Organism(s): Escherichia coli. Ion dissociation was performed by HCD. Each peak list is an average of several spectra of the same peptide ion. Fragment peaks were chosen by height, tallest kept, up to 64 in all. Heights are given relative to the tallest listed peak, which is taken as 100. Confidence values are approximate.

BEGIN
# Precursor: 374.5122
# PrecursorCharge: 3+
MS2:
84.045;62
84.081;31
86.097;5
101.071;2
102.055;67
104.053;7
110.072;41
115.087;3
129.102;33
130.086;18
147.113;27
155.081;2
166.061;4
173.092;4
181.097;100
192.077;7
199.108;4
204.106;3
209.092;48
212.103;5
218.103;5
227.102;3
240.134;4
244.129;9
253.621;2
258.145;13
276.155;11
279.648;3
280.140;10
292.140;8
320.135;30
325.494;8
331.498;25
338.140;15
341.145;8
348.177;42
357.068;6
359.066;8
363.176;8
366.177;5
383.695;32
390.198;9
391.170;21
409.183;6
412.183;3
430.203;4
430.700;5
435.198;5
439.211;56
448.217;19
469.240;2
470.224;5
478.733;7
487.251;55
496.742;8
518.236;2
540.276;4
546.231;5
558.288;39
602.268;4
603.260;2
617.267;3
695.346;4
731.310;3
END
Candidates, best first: {"EPEAHAPNEK": 0.99}
Share of listed intensity explained: 76%
Cleavages seen: 9 of 9
Ion assignments: {"147.11": "y1+ +K", "276.16": "y2+ +E", "390.20": "y3+ +N", "487.25": "y4+ +P", "244.13": "y4++", "558.29": "y5+ +A", "279.65": "y5++", "695.35": "y6+ +H", "348.18": "y6++", "383.70": "y7++ +A", "448.22": "y8++ +E", "496.74": "y9++ +P", "331.50": "y9+++", "227.10": "b2+ +EP", "129.10": "y1-H2O+", "130.09": "y1-NH3+", "258.15": "y2-H2O+", "469.24": "y4-H2O+", "470.22": "y4-NH3+", "540.28": "y5-H2O+", "439.21": "y8-H2O++", "209.09": "b2-H2O+", "546.23": "b5-H2O+", "617.27": "b6-H2O+", "102.06": "a1+", "199.11": "a2+", "212.10": "int. PN", "280.14": "int. AHA", "320.14": "int. EAH-H2O", "338.14": "int. EAH", "341.15": "int. PNE", "409.18": "int. EAHA", "412.18": "int. APNE", "435.20": "int. PEAH", "84.05": "immonium E-H2O", "84.08": "immonium K-NH3", "110.07": "immonium H"}